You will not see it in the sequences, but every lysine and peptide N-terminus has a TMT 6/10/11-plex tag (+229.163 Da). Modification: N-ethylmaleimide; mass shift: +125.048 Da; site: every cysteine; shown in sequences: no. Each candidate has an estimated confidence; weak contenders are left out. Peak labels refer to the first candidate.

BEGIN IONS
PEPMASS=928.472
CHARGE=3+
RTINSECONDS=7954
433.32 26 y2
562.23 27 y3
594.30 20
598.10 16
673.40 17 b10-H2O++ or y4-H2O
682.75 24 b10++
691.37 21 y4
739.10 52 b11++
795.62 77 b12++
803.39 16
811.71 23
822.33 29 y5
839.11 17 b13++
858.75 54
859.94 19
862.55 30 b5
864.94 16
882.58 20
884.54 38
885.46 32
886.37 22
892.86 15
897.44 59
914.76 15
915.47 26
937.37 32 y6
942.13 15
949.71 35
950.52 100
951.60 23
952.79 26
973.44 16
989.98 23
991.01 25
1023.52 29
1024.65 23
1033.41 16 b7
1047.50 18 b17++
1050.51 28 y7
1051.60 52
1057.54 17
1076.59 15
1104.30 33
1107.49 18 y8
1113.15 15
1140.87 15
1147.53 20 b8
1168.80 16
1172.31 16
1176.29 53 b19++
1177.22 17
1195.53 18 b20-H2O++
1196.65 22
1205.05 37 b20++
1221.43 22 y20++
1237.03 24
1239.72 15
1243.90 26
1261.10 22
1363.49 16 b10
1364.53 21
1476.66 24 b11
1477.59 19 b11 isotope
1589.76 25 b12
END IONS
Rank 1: LADFWGNNSEILSGLDMEEGK - firm
Modifications: only the fixed ones
Formula: C117[13C]8H193N27[15N]2O40S
Calculated monoisotopic mass: 2782.3889 Da
Matched intensity: 39%
Bond coverage: 15 of 20
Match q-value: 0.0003
From protein: Transport and Golgi organization 2 homolog (Tango2, P54797)
Position in protein: 36-56
Protein's organism: Mus musculus
Measured neutral mass: 2782.394 Da
Stretches of unproven order: A2-W5, G6-N7, S9-E10

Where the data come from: The analysed material came from Mus musculus. The enzyme used for digestion was trypsin. MS instrument: LTQ Orbitrap Velos | fragmentation: CID. Fragment masses are of low resolution, good to about 0.5 m/z.